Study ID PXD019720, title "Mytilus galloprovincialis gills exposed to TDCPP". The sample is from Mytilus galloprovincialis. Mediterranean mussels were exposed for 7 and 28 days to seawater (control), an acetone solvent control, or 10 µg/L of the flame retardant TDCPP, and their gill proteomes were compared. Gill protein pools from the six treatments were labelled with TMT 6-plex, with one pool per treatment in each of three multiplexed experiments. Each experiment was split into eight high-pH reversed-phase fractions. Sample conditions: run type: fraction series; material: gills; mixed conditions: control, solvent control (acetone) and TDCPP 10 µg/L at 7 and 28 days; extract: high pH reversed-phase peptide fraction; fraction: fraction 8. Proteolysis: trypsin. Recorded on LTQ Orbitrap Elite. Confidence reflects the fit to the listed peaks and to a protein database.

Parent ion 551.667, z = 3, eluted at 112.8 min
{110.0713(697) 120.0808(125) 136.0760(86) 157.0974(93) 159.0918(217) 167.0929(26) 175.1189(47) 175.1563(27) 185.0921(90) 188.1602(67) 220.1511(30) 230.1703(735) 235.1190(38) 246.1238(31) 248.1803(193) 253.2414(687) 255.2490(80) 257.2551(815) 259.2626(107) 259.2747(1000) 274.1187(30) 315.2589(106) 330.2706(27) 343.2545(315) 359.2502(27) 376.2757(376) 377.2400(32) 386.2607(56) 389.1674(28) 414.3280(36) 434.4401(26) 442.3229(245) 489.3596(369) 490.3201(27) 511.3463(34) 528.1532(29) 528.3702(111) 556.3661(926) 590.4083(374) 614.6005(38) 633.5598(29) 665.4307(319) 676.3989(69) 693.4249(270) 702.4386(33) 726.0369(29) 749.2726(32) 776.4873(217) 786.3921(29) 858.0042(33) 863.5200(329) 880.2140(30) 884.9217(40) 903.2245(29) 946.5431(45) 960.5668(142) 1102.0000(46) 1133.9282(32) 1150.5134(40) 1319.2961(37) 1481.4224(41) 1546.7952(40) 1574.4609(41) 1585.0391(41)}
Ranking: {"(+229.16)-LVNHPSWTLK(+229.16)": "99%"}
Chemical formula: C72[13C]8H127N17[15N]2O18 | Share of listed intensity explained: 59% | Bond coverage: 9 of 9 | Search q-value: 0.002 | Source protein: Dynein heavy chain, axonemal (MGAL_10B002493, A0A8B6FN07) | Protein positions: 1573-1582 | Protein's organism: Mytilus galloprovincialis | Observed mass: 1651.979 Da | Stretches of unproven order: none
Annotated peaks: {"110.07": "immonium H", "157.10": "int. PS-CO", "159.09": "immonium W", "185.09": "int. PS", "230.17": "whole tag", "235.12": "int. HP", "246.12": "int. SW-CO", "274.12": "int. SW", "315.26": "a1+", "343.25": "b1+", "359.25": "y1-NH3+", "376.28": "y1+", "414.33": "a2+", "442.32": "b2+", "489.36": "y2+", "528.37": "a3+", "556.37": "b3+", "590.41": "y3+", "665.43": "a4+", "676.40": "b4-NH3+", "693.42": "b4+", "776.49": "y4+", "863.52": "y5+", "960.57": "y6+"}